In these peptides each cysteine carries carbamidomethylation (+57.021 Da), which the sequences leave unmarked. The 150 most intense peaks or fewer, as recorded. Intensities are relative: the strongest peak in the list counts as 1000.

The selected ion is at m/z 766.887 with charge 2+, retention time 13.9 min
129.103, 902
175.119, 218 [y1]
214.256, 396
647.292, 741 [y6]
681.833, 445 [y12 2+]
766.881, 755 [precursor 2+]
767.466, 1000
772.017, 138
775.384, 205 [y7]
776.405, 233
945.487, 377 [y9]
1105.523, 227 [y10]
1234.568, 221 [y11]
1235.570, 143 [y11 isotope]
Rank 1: AVKECGLKPASGCR, probability 0.99
PTMs: only the fixed ones
Formula: C62H109N21O20S2
Theoretical neutral mass: 1531.7599 Da
Cleavages seen: 7 of 13
Precursor neutral mass: 1531.759 Da

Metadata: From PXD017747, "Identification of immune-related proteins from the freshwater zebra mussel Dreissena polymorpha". Organism(s): Dreissena polymorpha. Proteolysis: trypsin. Instrument | Q Exactive HF.